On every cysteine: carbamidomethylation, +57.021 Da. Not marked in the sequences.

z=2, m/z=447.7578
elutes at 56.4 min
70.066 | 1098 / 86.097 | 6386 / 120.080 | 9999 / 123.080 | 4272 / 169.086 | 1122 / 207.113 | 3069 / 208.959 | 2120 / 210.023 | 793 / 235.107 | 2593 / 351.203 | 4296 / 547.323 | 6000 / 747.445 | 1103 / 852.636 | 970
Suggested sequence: FSLPVFGK
ID confidence: 0.98
Calculated mass: 893.5011 Da | From protein: Monooxygenase (RAM_07135, A0A9R0NSQ1) | Location: 5-12 | Peptide ends: one end was not made by the enzyme | Order not shown by the fragments: P4-V5, F6-K8
Ion assignments:
120.080	imm F
86.097	imm L/I
547.323	y5
351.203	y3
207.113	a2
235.107	b2
747.445	y7
70.066	imm P

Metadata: Sample species: Amycolatopsis mediterranei S699. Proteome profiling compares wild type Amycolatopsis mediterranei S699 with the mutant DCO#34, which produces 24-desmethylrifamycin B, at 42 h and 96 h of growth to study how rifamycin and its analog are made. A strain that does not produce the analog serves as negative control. Recorded for this sample: material: cells. Cleavage enzyme: trypsin. These spectra were measured on Q Exactive.